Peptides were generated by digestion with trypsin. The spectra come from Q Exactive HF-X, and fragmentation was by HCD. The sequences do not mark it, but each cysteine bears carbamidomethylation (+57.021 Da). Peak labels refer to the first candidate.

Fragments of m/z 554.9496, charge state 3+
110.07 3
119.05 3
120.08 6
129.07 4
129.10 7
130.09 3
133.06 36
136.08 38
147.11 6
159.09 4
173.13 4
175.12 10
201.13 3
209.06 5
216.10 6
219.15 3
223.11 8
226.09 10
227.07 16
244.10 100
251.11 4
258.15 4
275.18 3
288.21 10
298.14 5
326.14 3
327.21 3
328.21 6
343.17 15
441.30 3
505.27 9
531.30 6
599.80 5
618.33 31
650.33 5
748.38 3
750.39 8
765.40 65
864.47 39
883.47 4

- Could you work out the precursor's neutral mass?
  Applying (m/z − 1.00728) × 3 yields 1661.827 Da.

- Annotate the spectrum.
  147.11 -> y1 +K | 275.18 -> y2 +Q | 505.27 -> y4 +TE | 599.80 -> y9²⁺ | 650.33 -> y10²⁺ +T | 750.39 -> y12²⁺ +SI | 251.11 -> b2 +YS | 129.10 -> y1-H2O | 130.09 -> y1-NH3 | 258.15 -> y2-NH3 | 223.11 -> a2 | 110.07 -> imm. H | 136.08 -> imm. Y | 159.09 -> imm. W

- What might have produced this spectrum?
  YSITHEQWITEQK
Chance of being right: 0.99
Further peaks fit a co-eluting peptide: DQVFSNELR [z=2] - 175.12 -> y1 | 244.10 -> b2 | 288.21 -> y2 | 343.17 -> b3 | 531.30 -> y4 | 618.33 -> y5 | 765.40 -> y6 | 864.47 -> y7